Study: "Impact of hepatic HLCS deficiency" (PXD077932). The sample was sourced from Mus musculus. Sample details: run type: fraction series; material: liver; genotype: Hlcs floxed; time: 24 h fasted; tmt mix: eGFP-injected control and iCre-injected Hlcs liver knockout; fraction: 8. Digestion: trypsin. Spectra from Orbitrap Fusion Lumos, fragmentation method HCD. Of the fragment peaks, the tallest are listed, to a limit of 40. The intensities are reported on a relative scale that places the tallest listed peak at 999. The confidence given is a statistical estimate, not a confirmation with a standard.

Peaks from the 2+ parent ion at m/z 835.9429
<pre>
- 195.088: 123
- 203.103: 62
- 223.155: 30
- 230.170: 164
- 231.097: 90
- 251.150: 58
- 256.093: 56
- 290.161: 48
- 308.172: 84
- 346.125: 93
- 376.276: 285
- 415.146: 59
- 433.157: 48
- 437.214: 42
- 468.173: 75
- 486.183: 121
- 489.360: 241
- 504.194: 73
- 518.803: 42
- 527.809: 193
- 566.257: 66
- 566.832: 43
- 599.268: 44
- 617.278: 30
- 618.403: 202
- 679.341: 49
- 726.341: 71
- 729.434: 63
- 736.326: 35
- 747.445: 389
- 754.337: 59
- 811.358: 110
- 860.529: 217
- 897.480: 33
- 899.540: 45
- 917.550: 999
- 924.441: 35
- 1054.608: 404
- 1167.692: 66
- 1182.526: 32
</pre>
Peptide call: TEDSALHGIEELK[+229.1629]
Match confidence: 0.99
PTMs: a TMT 6/10/11-plex tag on K13; Chemical formula: C69[13C]4H120N17[15N]O26; Calculated monoisotopic mass: 1669.8726 Da; Intensity explained: 93%; Bond coverage: 11 of 12; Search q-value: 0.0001; Neutral mass: 1669.871 Da
Assigned peaks: internal HG (195.09), a2 (203.10), internal LH-CO (223.16), tag ion (230.17), b2 (231.10), internal LH (251.15), internal LHG (308.17), b3 (346.13), y1 (376.28), b4-H2O (415.15), b4 (433.16), internal HGIE (437.21), b5-H2O (486.18), y2 (489.36), b5 (504.19), y7-H2O(2+) (518.80), y7(2+) (527.81), b6-H2O (599.27), b6 (617.28), y3 (618.40), a7 (726.34), y4-H2O (729.43), b7-H2O (736.33), y4 (747.45), b7 (754.34), b8 (811.36), y5 (860.53), y6-H2O (899.54), y6 (917.55), b9 (924.44), y7 (1054.61), y8 (1167.69), b11 (1182.53)